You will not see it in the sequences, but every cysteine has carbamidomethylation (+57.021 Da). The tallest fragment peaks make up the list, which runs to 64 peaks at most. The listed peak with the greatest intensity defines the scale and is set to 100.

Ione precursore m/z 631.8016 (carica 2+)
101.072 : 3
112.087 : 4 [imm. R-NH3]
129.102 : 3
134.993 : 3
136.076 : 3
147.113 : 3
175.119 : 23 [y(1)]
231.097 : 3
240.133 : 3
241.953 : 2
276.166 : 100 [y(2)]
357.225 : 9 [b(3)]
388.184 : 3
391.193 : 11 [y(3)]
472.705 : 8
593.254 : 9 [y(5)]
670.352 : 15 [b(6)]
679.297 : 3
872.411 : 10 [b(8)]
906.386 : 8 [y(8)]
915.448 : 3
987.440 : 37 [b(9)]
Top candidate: ISRPTDSDDTR [very strong]
Modifications: none; Molecular formula: C49H83N17O22; Theoretical neutral mass: 1261.5899 Da; Share of listed intensity explained: 85%; Backbone bonds with an ion: 5 of 10; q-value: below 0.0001; Source protein: Heterogeneous nuclear ribonucleoprotein L (hnrnpl, Q7ZW09); Position in protein: 118-128; Observed mass: 1261.589 Da

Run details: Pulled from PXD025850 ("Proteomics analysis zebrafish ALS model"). Species: Danio rerio. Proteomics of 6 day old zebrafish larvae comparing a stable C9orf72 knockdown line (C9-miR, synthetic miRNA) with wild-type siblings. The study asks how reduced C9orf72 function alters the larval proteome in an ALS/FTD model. Sample conditions: material: whole larvae; time: 6 days post fertilization. The digestion used trypsin. Which instrument? Q Exactive.